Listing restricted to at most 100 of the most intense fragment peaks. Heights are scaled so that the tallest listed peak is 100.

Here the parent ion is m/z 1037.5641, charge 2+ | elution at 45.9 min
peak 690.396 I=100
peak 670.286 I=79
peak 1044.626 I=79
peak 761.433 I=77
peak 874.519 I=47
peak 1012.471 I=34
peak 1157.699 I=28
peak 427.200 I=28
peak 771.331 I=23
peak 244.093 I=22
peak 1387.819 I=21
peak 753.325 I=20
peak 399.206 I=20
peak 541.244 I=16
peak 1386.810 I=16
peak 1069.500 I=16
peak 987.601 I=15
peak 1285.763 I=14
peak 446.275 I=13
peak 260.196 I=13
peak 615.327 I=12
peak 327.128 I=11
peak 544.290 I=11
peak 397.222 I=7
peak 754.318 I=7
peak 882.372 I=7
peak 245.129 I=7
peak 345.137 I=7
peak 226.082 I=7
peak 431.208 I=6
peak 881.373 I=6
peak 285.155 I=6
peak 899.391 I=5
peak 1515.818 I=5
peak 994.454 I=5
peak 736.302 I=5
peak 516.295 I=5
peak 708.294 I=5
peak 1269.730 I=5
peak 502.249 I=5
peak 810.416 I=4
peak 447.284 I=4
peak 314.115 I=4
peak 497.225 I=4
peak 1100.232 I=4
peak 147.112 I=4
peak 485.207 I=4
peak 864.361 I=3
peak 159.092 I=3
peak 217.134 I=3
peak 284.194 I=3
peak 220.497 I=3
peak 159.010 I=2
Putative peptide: C(cam)IGLNETQLGIIAPFWLK with an M+1 precursor
P(correct): 90%
Modifications: carbamidomethylation on C1
Elemental formula: C97H153N23O25S
Bond coverage: 11 of 17
Precursor neutral mass: 2073.114 Da (M+1 peak)
Ion assignments: 147.112 = y1; 159.092 = immonium W; 217.134 = int PF-28; 226.082 = int NE-18; 244.093 = int NE; 245.129 = int PF; 260.196 = y2; 284.194 = int IGL; 285.155 = int GLN; 327.128 = int NET-18; 345.137 = int NET; 431.208 = int PFW; 446.275 = y3; 541.244 = b5-17; 544.290 = int PFWL; 670.286 = b6-17; 690.396 = y5; 761.433 = y6; 771.331 = b7-17; 874.519 = y7; 899.391 = b8-17; 987.601 = y8; 1012.471 = b9-17; 1044.626 = y9; 1069.500 = b10-17; 1157.699 = y10; 1285.763 = y11; 1386.810 = y12; 1387.819 = y12 iso1

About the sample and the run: organism=Homo sapiens. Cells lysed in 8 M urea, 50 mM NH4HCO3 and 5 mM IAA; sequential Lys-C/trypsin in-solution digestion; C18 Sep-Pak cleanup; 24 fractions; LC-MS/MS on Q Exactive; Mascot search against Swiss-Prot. Fragmentation used: HCD.